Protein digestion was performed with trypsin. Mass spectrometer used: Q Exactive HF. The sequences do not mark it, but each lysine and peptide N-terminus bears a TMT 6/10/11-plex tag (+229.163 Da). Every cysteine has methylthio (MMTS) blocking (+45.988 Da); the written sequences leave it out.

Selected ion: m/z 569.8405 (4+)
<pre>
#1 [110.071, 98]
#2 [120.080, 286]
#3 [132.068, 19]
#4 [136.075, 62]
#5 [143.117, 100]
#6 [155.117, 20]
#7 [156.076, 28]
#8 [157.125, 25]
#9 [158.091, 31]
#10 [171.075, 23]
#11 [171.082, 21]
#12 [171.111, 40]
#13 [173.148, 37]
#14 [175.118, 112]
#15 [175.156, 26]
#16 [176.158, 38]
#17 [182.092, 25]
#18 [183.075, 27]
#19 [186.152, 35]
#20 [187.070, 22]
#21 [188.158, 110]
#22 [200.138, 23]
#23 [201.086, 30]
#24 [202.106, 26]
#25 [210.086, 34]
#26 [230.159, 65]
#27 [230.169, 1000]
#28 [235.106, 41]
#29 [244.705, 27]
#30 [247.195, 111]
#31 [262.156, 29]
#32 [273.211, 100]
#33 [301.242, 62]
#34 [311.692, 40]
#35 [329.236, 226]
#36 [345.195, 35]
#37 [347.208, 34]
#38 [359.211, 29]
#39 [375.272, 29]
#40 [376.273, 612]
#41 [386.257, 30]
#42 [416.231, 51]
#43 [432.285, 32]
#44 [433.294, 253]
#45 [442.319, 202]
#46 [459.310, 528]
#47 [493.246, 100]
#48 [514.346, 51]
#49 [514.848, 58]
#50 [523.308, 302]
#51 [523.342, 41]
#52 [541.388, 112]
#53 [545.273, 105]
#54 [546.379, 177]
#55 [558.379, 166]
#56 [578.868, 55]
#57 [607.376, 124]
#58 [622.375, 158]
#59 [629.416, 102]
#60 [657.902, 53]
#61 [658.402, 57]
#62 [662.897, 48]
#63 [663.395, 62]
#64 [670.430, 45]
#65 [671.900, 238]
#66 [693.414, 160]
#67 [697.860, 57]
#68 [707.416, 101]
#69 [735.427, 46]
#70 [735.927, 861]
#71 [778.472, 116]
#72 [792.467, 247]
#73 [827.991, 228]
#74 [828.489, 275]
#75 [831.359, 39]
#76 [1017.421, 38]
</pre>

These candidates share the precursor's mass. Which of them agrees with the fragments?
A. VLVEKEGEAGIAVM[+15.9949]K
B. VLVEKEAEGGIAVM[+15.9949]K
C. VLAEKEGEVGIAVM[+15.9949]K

Candidate A: VLVEKEGEAGIAVM[+15.9949]K. Looking at matched b and y ions, we get 19 for A, 17 for B and 13 for C.

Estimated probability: 99%
Fragment assignments: y1 376.27; y2 523.31; y2^2+ 262.16; y3 622.38; y3^2+ 311.69; y4 693.41; y4^2+ 347.21; b1 329.24; b2 442.32; b3 541.39; b4 670.43; b5^2+ 514.35; b6^2+ 578.87; b7^2+ 607.38; b8^2+ 671.90; b9^2+ 707.42; b10^2+ 735.93; b11^2+ 792.47; b12^2+ 827.99; y2-CH4SO 459.31; y2-CH4SO^2+ 230.16; y3-CH4SO 558.38; y4-CH4SO 629.42; b8-H2O^2+ 662.90; a1 301.24; GI-CO internal 143.12; GI internal 171.11; EA-H2O internal 183.08; EG internal 187.07; EA internal 201.09; intact tag 230.17; b5^2+ 13C 514.85; b8-H2O^2+ 13C 663.40; b12^2+ 13C 828.49